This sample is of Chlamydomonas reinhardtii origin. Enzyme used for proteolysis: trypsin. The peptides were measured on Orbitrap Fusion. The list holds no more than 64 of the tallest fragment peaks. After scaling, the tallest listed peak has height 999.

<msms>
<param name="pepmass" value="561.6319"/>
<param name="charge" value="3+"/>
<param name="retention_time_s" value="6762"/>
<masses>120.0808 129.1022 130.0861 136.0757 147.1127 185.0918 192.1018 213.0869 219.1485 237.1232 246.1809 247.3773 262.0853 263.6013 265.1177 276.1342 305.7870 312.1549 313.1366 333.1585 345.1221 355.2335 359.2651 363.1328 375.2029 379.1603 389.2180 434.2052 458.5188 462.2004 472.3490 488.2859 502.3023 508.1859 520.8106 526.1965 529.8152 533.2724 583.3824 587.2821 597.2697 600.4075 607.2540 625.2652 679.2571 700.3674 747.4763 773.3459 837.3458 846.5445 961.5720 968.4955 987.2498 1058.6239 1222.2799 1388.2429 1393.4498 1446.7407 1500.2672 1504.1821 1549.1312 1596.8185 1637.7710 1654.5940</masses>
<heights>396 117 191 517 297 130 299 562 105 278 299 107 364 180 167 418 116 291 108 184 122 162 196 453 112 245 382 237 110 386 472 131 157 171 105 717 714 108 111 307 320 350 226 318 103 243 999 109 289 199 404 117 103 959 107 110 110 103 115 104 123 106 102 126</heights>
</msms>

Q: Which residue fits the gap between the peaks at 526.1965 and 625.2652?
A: The gap equals 99.0687 and corresponds to valine (V), which has a residue mass of 99.0684.

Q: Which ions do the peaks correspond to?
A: 147.1127 y1 | 246.1809 y2 | 359.2651 y3 | 472.3490 y4 | 600.4075 y5 | 747.4763 y6 | 846.5445 y7 | 961.5720 y8 | 1058.6239 y9 | 529.8152 y9++ | 265.1177 b2 | 379.1603 b4 | 526.1965 b5 | 625.2652 b6 | 837.3458 b8 | 129.1022 y1-H2O | 130.0861 y1-NH3 | 583.3824 y5-NH3 | 520.8106 y9-H2O++ | 462.2004 b5-CH4SO | 508.1859 b5-H2O | 607.2540 b6-H2O | 773.3459 b8-CH4SO | 237.1232 a2 | 597.2697 a6 | 185.0918 int PD-CO | 213.0869 int PD | 262.0853 int GGM(+15.99) | 276.1342 int FQ | 312.1549 int VPD | 355.2335 int QII | 363.1328 int TGGM(+15.99) | 375.2029 int VFQ | 389.2180 int FQI | 488.2859 int VFQI | 502.3023 int FQII | 587.2821 int PDVFQ | 700.3674 int PDVFQI | 120.0808 Imm-F | 136.0757 Imm-Y

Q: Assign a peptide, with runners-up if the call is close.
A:
1. YTGGM(+15.99)VPDVFQIIVK (prob. 0.99)

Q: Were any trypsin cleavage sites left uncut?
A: No, none.

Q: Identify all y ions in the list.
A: y1, y2, y3, y4, y5, y6, y7, y8 and y9.